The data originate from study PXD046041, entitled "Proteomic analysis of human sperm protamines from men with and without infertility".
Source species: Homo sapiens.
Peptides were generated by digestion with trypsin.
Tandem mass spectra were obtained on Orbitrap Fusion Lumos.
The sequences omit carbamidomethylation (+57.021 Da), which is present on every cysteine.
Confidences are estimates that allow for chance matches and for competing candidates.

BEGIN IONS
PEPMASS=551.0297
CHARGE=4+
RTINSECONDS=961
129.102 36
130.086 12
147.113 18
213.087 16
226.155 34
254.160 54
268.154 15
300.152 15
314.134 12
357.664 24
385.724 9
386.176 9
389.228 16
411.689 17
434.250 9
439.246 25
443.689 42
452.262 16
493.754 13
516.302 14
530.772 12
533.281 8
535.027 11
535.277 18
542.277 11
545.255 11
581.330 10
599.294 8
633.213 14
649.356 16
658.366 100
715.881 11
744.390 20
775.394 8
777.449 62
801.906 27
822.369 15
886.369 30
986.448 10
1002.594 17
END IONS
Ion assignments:
147.113 y1
581.330 y5
777.449 y7
389.228 y7++
1002.594 y9
658.366 y12++
439.246 y12+++
715.881 y13++
744.390 y14++
801.906 y15++
254.160 b2
452.262 b4
599.294 b5
300.152 b5++
357.664 b6++
386.176 b7++
886.369 b8
443.689 b8++
129.102 y1-H2O
130.086 y1-NH3
649.356 y12-H2O++
434.250 b4-H2O
822.369 b8-CH4SO
535.027 precursor-CH4SO++++
213.087 int. DP
226.155 int. PK
314.134 int. PDT
633.213 int. PTM[Oxidation]DGD
535.277 precursor-CH4SO++++ iso1
Candidate: PRPTM[Oxidation]DGDPDTPKPVSFTVK, probability 99%
Molecular formula: C96H153N25O32S
Theoretical neutral mass: 2200.0834 Da
Precursor error: +2.8 ppm
Bonds covered: 10 of 19
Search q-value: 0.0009
Protein's organism: Homo sapiens
Measured neutral mass: 2200.090 Da
Specificity: one end was not made by the enzyme
Stretches of unproven order: P1-R2, P3-T4, P9-T11, P12-K13, P14-V15, S16-V19